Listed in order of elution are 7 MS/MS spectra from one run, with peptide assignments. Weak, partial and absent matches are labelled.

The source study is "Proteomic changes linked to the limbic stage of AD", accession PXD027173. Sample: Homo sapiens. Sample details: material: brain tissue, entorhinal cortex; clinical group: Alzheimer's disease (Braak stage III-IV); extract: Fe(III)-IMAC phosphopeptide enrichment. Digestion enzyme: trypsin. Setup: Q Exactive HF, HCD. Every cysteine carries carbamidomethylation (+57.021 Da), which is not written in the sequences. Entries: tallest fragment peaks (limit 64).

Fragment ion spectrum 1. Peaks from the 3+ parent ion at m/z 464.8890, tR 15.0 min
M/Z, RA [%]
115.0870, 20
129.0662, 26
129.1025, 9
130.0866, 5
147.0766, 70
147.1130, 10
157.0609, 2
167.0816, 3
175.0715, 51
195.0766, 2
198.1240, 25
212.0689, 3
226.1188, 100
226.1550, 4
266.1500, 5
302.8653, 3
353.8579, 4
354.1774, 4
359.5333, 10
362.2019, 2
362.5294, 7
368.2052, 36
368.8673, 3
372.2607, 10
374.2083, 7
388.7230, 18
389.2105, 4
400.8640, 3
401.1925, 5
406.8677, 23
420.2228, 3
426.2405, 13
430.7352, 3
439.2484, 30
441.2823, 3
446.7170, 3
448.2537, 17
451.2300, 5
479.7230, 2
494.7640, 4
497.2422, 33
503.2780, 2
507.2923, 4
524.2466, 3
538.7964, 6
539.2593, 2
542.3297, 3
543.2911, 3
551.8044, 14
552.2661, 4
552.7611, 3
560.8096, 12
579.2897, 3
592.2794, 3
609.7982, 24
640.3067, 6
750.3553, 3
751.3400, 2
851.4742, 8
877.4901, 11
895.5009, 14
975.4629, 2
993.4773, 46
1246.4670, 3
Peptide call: SSPQPQQTS[Phospho]PKK (prob. 0.99)
Share of listed intensity explained: 60%
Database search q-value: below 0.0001
Species: Homo sapiens
Residues whose order the peaks leave open: P3-Q4, P5-Q7, P10-K11
Identified fragments: y1 = 147.1130; y3 = 372.2607; y4 = 539.2593; y5 = 640.3067; y8 = 993.4773; y10^2 = 609.7982; y10^3 = 406.8677; b2 = 175.0715; y1-H2O = 129.1025; y1-NH3 = 130.0866; y4-H3PO4 = 441.2823; y5-H3PO4 = 542.3297; y6-H2O = 750.3553; y6-NH3 = 751.3400; y8-H3PO4 = 895.5009; y8-H2O = 975.4629; y8-H3PO4^2 = 448.2537; y9-H2O^2 = 552.2661; y9-NH3^2 = 552.7611; y10-H3PO4^2 = 560.8096; b2-H2O = 157.0609; a2 = 147.0766; internal PQ-CO = 198.1240; internal PQ = 226.1188; internal PK = 226.1550; internal QPQ = 354.1774; internal PQPQ = 451.2300; internal PQPQQ = 579.2897

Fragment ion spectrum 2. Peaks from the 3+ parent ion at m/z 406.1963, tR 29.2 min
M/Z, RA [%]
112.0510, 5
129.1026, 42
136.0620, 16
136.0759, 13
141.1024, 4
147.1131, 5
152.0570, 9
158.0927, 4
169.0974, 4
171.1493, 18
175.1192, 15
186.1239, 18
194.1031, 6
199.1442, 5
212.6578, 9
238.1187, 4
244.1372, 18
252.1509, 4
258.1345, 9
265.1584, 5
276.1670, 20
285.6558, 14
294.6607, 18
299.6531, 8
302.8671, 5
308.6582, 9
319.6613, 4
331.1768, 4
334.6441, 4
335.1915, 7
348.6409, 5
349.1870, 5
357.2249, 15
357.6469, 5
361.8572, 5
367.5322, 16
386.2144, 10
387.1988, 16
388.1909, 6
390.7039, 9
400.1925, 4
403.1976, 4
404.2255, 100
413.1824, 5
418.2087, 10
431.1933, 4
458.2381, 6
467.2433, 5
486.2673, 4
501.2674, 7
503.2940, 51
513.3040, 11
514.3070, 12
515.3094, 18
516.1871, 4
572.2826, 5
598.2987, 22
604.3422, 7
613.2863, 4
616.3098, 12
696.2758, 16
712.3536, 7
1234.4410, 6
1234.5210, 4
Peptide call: GKYS[Phospho]PTVQTR (prob. 0.99)
Share of listed intensity explained: 50%
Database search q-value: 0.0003
Species: Homo sapiens
Residues whose order the peaks leave open: G1-K2
Identified fragments: y1 = 175.1192; y2 = 276.1670; y3 = 404.2255; y4 = 503.2940; y4^2 = 252.1509; y5 = 604.3422; b2 = 186.1239; b3 = 349.1870; b4 = 516.1871; b6^2 = 357.6469; y1-NH3 = 158.0927; y3-H2O = 386.2144; y3-NH3 = 387.1988; y3-NH3^2 = 194.1031; y4-NH3 = 486.2673; y8-H3PO4^2 = 467.2433; b2-NH3 = 169.0974; b3-H2O = 331.1768; b4-H3PO4 = 418.2087; b5-H3PO4^2 = 258.1345; b6-H3PO4 = 616.3098; b6-H2O = 696.2758; b6-H3PO4^2 = 308.6582; b6-H2O^2 = 348.6409; p-H2O^3 = 400.1925; Y immonium = 136.0759

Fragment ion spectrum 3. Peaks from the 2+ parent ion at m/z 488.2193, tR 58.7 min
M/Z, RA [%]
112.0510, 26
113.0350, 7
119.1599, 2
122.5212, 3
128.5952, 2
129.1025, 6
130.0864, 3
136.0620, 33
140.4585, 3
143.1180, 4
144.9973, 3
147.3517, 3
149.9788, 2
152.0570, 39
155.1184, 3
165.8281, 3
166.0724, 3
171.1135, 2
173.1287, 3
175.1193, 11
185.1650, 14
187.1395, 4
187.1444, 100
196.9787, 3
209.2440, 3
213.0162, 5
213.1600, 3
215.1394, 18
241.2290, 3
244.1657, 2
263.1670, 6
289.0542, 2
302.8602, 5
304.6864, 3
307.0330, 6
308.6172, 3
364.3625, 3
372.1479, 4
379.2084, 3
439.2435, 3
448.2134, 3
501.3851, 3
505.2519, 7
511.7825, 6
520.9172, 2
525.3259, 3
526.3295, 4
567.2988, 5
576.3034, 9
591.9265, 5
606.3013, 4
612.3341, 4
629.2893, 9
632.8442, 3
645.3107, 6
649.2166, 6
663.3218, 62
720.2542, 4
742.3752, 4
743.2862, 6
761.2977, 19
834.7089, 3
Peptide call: TLGTGS[Phospho]FGR (prob. 0.85); or TLGT[Phospho]GSFGR (prob. 0.10)
Share of listed intensity explained: 46%
Residues whose order the peaks leave open: T1-L2, G3-S6, F7-G8
Identified fragments under the best match: y1 = 175.1193; y3 = 379.2084; y7 = 761.2977; b2 = 215.1394; y5-H3PO4 = 505.2519; y6-H3PO4 = 606.3013; y7-H3PO4 = 663.3218; y7-H2O = 743.2862; y7-H2O^2 = 372.1479; a2 = 187.1444; a3 = 244.1657; internal LG-CO = 143.1180; internal LG = 171.1135

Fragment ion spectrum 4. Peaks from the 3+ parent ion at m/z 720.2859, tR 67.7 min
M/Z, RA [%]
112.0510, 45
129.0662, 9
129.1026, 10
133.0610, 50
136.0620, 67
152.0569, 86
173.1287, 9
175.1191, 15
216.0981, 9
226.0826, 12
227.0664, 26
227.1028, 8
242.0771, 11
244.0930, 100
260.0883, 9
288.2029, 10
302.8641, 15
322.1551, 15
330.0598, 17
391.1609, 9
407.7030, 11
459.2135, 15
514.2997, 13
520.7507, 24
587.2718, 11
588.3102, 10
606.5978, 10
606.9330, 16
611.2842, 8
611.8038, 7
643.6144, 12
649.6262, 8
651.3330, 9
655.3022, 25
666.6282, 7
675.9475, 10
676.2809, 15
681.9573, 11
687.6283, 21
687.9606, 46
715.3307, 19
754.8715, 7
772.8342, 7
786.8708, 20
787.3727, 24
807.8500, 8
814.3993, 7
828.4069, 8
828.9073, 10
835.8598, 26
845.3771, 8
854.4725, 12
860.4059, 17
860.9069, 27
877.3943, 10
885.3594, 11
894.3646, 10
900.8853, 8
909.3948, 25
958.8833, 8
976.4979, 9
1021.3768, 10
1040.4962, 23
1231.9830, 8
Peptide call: DQFGS[Phospho]SHS[Phospho]LPEVQQHM[Oxidation]R (prob. 0.75); or DQFGSS[Phospho]HS[Phospho]LPEVQQHM[Oxidation]R (prob. 0.15); or DQFGS[Phospho]S[Phospho]HSLPEVQQHM[Oxidation]R (prob. 0.05)
Species: Homo sapiens
Identified fragments under the best match: y1 = 175.1191; y2 = 322.1551; y3 = 459.2135; y4 = 587.2718; y5 = 715.3307; y6 = 814.3993; y6^2 = 407.7030; y8 = 1040.4962; y8^2 = 520.7507; y12^2 = 772.8342; b2 = 244.0930; b3 = 391.1609; y5-CH4SO = 651.3330; y8-CH4SO = 976.4979; y10-H3PO4^2 = 611.8038; y14-H3PO4^2 = 835.8598; y15-H3PO4^2 = 909.3948; b2-H2O = 226.0826; b2-NH3 = 227.0664; b9-H3PO4 = 1021.3768; a2 = 216.0981; p-H3PO4^3 = 687.6283; p-H3PO4^3 M+1 = 687.9606

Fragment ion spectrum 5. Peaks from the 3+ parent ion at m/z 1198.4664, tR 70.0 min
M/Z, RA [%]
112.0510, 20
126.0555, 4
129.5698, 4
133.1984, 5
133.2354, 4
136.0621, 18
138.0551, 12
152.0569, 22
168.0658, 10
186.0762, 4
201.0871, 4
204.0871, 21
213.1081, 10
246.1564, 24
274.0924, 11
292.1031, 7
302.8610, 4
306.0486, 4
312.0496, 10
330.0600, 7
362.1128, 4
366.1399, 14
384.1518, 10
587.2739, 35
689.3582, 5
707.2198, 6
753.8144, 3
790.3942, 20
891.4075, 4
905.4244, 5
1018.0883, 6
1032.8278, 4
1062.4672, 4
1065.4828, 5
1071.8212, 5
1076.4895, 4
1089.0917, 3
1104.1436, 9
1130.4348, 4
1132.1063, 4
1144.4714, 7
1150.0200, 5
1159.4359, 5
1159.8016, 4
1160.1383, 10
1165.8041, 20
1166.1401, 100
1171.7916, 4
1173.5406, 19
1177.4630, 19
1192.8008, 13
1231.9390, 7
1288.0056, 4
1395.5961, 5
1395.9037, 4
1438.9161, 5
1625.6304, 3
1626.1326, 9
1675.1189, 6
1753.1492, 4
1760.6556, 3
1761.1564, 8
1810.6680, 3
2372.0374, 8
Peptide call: AEEDM[Oxidation]DEAIEKGEAEQS[Phospho]EEEADEEDKAEDAR (prob. 0.60)
Identified fragments: y2 = 246.1564; y6 = 689.3582; y9 = 1062.4672; y13^2 = 753.8144; y19^2 = 1130.4348; b2 = 201.0871; b6 = 707.2198; y30-NH3^2 = 1753.1492; b29-H3PO4^2 = 1625.6304; p-H3PO4^3 = 1165.8041; b29-H3PO4^2 M+1 = 1626.1326

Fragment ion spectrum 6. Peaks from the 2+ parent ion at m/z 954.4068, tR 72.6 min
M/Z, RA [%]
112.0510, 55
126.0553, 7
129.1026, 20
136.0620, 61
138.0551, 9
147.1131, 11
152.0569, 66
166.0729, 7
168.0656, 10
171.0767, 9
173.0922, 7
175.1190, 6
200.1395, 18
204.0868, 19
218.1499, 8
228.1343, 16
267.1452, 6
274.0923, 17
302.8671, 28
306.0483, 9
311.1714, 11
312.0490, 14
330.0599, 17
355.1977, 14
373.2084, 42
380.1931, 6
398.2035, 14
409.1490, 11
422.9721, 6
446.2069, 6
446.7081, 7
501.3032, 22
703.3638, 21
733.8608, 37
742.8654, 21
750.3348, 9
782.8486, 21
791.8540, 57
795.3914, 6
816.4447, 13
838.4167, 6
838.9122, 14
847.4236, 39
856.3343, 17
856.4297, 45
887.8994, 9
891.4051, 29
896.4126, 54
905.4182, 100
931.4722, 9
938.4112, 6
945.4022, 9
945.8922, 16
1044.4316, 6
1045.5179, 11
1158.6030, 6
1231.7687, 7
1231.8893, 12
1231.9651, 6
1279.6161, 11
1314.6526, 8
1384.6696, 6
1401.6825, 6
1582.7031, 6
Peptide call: NLT[Phospho]SSS[Phospho]LNDISDKPEK (prob. 0.70); or NLT[Phospho]SS[Phospho]SLNDISDKPEK (prob. 0.25)
Species: Homo sapiens
Identified fragments under the best match: y1 = 147.1131; y3 = 373.2084; y4 = 501.3032; y6 = 703.3638; y7 = 816.4447; y8 = 931.4722; y9 = 1045.5179; y10 = 1158.6030; y13^2 = 750.3348; b2 = 228.1343; b3 = 409.1490; y1-H2O = 129.1026; y3-H2O = 355.1977; y12-H3PO4 = 1314.6526; y13-H3PO4 = 1401.6825; y14-H3PO4 = 1582.7031; y14-H3PO4^2 = 791.8540; b3-H3PO4 = 311.1714; b4-H3PO4 = 398.2035; a2 = 200.1395; p-H3PO4^2 = 905.4182; p-H2O^2 = 945.4022; p-NH3^2 = 945.8922

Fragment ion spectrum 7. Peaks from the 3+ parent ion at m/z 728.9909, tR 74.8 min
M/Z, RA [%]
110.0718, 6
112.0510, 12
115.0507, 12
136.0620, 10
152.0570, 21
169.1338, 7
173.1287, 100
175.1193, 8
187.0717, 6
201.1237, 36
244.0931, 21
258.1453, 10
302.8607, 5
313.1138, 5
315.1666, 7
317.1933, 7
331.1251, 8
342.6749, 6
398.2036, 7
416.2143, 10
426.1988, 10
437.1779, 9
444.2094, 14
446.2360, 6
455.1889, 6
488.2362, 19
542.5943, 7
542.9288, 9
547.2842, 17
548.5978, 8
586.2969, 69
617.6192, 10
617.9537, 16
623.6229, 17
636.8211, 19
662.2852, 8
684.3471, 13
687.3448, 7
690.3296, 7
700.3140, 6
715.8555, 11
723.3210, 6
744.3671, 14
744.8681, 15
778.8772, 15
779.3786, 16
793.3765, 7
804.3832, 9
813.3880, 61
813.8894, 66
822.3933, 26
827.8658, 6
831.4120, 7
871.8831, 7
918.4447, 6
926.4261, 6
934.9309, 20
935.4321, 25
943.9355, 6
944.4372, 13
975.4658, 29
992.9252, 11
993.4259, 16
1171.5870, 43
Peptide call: SLGGESS[Phospho]GGTTPVGSFHTEAAR (prob. 0.98)
Share of listed intensity explained: 64%
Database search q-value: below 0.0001
Species: Homo sapiens
Residues whose order the peaks leave open: S1-L2, P12-V13
Identified fragments: y1 = 175.1193; y3 = 317.1933; y4 = 446.2360; y5 = 547.2842; y6 = 684.3471; y6^2 = 342.6749; y7 = 831.4120; y7^2 = 416.2143; y8 = 918.4447; y9 = 975.4658; y9^2 = 488.2362; y11 = 1171.5870; y11^2 = 586.2969; y12^2 = 636.8211; y13^2 = 687.3448; y14^2 = 715.8555; y15^2 = 744.3671; y16^2 = 827.8658; y20^2 = 992.9252; y20^3 = 662.2852; b2 = 201.1237; b3 = 258.1453; b4 = 315.1666; b5 = 444.2094; y16-H3PO4^2 = 778.8772; y17-H3PO4^2 = 822.3933; y20-H3PO4^2 = 943.9355; b5-H2O = 426.1988; a2 = 173.1287; p-NH3^3 = 723.3210; internal GG = 115.0507; internal GE = 187.0717; internal GGE = 244.0931; internal GGES = 331.1251; H immonium = 110.0718; y15^2 M+1 = 744.8681; y16-H3PO4^2 M+1 = 779.3786; y20-H3PO4^2 M+1 = 944.4372; y20^2 M+1 = 993.4259